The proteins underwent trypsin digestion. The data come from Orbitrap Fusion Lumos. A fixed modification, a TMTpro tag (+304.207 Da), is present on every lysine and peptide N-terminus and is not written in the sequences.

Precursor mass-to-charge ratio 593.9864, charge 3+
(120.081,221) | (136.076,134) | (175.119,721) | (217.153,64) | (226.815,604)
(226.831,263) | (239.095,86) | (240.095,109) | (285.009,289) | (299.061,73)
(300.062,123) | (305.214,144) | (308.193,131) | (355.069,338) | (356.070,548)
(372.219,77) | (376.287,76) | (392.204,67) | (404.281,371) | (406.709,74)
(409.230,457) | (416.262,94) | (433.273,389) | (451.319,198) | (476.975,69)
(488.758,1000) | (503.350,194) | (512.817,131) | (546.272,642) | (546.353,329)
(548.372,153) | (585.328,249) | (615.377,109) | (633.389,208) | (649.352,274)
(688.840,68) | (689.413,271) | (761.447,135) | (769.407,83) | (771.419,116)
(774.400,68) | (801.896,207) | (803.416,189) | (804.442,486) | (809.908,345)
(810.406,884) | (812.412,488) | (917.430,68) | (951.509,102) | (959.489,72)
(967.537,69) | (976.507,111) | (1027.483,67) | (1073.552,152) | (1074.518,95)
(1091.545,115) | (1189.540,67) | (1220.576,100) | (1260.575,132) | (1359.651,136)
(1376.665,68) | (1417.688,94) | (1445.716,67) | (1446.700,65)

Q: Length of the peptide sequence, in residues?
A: It contains 12 residues.

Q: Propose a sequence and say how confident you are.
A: VVADDFYTRPHR
Match probability: 0.99

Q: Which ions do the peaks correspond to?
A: 120.081 [F immonium], 136.076 [Y immonium], 175.119 [y1], 305.214 [whole tag], 376.287 [a1], 392.204 [y3-NH3], 404.281 [b1], 406.709 [y6-NH3²⁺], 409.230 [y3], 488.758 [y7²⁺], 503.350 [b2], 546.272 [y8²⁺], 649.352 [y5-NH3], 688.840 [y11²⁺], 689.413 [b4], 803.416 [b11²⁺], 804.442 [b5], 812.412 [y6-NH3], 951.509 [b6], 959.489 [y7-NH3], 976.507 [y7], 1074.518 [y8-NH3], 1091.545 [y8], 1189.540 [y9-NH3], 1260.575 [y10-NH3], 1359.651 [y11-NH3], 1376.665 [y11]

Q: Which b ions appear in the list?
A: b1, b2, b4, b5, b6 and b11.